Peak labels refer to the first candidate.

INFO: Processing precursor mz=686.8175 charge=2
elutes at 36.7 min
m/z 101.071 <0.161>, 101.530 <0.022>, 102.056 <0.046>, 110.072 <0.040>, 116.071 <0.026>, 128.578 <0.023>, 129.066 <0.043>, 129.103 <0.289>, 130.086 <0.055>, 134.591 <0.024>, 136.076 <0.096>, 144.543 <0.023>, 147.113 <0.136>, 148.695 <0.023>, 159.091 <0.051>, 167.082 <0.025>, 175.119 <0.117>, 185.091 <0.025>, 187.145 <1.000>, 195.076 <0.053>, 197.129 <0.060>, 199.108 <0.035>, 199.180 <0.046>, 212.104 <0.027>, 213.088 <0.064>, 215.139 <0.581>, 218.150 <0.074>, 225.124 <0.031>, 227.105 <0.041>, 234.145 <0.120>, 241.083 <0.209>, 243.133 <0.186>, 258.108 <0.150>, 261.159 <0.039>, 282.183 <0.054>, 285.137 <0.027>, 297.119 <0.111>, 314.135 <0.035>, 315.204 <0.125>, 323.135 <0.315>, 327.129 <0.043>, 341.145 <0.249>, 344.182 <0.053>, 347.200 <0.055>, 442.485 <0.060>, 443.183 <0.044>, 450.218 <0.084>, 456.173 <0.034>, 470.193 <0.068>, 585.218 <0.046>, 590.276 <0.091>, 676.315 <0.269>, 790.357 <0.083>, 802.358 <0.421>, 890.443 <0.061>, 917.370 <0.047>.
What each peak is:
147.11  y1
234.15  y2
450.22  y4
676.32  y6
790.36  y7
213.09  b2
341.15  b3
470.19  b4
129.10  y1-H2O
130.09  y1-NH3
195.08  b2-H2O
323.14  b3-H2O
185.09  a2
314.14  int PES
101.07  Q immonium
102.06  E immonium
Sequences that fit: {"[-17.0265]-QTQELNPESESK": "very high"}
Modified residues: cyclisation to pyroglutamate on the N-terminus
Chemical formula: C56H89N15O25
Theoretical neutral mass: 1371.6154 Da
Backbone bonds with an ion: 8 of 11
Residues whose order the peaks leave open: Q1-T2, P7-E8, S9-E10

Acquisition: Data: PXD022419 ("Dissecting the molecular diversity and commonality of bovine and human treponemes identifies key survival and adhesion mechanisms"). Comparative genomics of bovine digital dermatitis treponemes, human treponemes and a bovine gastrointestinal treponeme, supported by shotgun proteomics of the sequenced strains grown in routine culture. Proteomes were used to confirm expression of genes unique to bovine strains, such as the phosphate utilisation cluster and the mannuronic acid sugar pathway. The sample: material: cell pellet. The proteins were cleaved with trypsin. Instrument for these spectra: Q Exactive.